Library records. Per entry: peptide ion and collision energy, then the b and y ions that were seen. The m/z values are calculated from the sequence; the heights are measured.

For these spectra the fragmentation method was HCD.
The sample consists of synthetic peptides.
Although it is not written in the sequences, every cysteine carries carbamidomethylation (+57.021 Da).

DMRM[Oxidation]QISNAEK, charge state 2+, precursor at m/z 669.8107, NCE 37
147.11/100 (y1);247.07/6 (b2);276.16/37 (y2);339.64/8 (b5^2+);347.19/33 (y3);396.18/4 (b6^2+)
403.18/23 (b3);439.70/6 (b7^2+);461.24/19 (y4);496.72/3 (b8^2+);532.24/13 (b9^2+);548.27/31 (y5)
550.21/7 (b4);612.30/20 (y10^2+);678.27/34 (b5);789.41/8 (y7);791.35/23 (b6);878.39/18 (b7)
992.43/20 (b8);1063.47/10 (b9);1192.51/7 (b10)

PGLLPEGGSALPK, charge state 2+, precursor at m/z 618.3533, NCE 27
147.11/7 (y1);155.08/12 (b2);244.17/17 (y2);268.17/59 (b3);357.25/2 (y3);381.25/38 (b4)
428.23/6 (y9^2+);484.77/4 (y10^2+);629.36/4 (y7);758.40/3 (y8);855.46/100 (y9);879.46/5 (b10)
968.54/9 (y10);992.54/8 (b11);1138.65/4 (y12)

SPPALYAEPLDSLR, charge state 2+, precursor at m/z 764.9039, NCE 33
175.12/15 (y1);185.09/51 (b2);282.14/20 (b3);288.20/3 (y2);353.18/45 (b4);375.24/35 (y3)
466.27/32 (b5);490.26/5 (y4);603.35/2 (y5);629.33/12 (b6);672.86/10 (y12^2+);700.40/58 (y6)
721.39/57 (y13^2+);829.44/30 (y7);900.48/62 (y8);1063.54/83 (y9);1176.63/33 (y10);1247.66/21 (y11)
1344.72/100 (y12)

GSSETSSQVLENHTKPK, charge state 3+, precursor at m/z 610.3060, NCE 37
145.06/21 (b2);147.11/18 (y1);244.17/100 (y2);362.71/7 (y6^2+);372.26/19 (y3);427.23/5 (y7^2+)
473.31/13 (y4);483.77/8 (y8^2+);533.31/11 (y9^2+);597.34/4 (y10^2+);610.37/14 (y5);640.85/17 (y11^2+)
684.37/19 (y12^2+);724.41/23 (y6);734.89/22 (y13^2+);799.41/6 (y14^2+);842.93/6 (y15^2+);853.45/31 (y7)
966.54/50 (y8);1065.61/20 (y9);1193.66/5 (y10);1280.70/3 (y11)

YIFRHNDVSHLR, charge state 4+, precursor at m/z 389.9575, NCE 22
175.12/4 (y1);213.13/5 (y3^2+);256.65/5 (y4^2+);277.15/5 (b2);288.20/6 (y2);306.18/16 (y5^2+)
359.20/2 (b5^2+);363.70/2 (y6^2+);378.19/2 (b9^3+);378.54/2 (y9^3+);416.22/1 (b6^2+);420.72/4 (y7^2+)
423.88/1 (b10^3+);425.26/6 (y3);427.56/100 (y10^3+);465.25/48 (y11^3+);473.73/10 (b7^2+);489.25/2 (y8^2+)
512.29/14 (y4);567.30/1 (y9^2+);611.36/3 (y5);640.83/2 (y10^2+);726.39/1 (y6)